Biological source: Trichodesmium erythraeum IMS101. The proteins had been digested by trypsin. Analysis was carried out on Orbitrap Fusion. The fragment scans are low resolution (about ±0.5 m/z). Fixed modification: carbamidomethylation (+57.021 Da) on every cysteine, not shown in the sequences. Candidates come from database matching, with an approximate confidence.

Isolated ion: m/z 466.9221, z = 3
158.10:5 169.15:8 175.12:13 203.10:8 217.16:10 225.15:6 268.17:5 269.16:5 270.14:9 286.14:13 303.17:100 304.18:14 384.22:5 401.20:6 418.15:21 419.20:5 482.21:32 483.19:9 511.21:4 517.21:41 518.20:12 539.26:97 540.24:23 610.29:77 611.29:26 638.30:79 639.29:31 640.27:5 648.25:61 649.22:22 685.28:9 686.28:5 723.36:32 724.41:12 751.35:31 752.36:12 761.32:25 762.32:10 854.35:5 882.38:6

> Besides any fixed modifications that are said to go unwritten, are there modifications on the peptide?
No, nothing to report.

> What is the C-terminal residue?
R, that is, arginine.

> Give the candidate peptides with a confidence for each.
RLPDGVIMVDQR
Assignment confidence: high

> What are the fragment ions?
158.10 y1-NH3, 175.12 y1, 270.14 b2, 286.14 y2-NH3, 303.17 y2, 401.20 y3-NH3, 418.15 y3, 419.20 y3 iso1, 482.21 b4, 483.19 b4 iso1, 511.21 a5, 517.21 y4, 518.20 y4 iso1, 539.26 b5, 540.24 b5 iso1, 638.30 b6, 639.29 b6 iso1, 648.25 y5, 649.22 y5 iso1, 751.35 b7, 752.36 b7 iso1, 761.32 y6, 762.32 y6 iso1, 882.38 b8

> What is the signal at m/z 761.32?
m/z 761.32 is labelled y6, which refers to the last 6 residues (IMVDQR), charge 1+.

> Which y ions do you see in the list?
y1, y2, y3, y4, y5 and y6.

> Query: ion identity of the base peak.
Ion y2 is the peak at m/z 303.17: the last 2 residues (QR), charge 1+.